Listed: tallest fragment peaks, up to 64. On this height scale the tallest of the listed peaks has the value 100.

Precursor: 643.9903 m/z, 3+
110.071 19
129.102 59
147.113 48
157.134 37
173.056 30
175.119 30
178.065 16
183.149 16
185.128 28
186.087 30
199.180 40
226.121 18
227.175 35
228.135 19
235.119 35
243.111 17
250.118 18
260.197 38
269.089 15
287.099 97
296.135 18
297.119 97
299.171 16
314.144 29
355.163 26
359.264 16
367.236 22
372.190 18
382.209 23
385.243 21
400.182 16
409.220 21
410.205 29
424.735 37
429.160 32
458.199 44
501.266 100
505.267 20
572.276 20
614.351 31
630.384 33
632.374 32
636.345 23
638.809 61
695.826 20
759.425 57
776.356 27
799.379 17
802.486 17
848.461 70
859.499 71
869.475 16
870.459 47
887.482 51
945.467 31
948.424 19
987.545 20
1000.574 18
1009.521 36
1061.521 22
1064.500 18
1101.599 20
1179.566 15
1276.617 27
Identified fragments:
immonium H: 110.071
y1-H2O: 129.102
y1: 147.113
b2: 186.087
b3-H2O: 296.135
b3-NH3: 297.119
int. GQI: 299.171
b3: 314.144
int. PQE: 355.163
b4-H2O: 409.220
b4-NH3: 410.205
y7^2: 424.735
int. PSED: 429.160
y4: 501.266
y5: 614.351
b6-H2O: 636.345
y11^2: 638.809
y12^2: 695.826
y7: 848.461
y8-H2O: 945.467
b10-H2O: 1064.500
b11: 1179.566
y11: 1276.617
Top hit: QGQIINPSEDPHLPQEK 0.99
Molecular formula: C83H132N24O29
Species: Bos taurus

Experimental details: This sample is of Bos taurus origin. Conditions of this sample: strain: Holstein; material: rumen epithelium. Protein digestion was performed with trypsin. Instrument and fragmentation method: Q Exactive HF, HCD.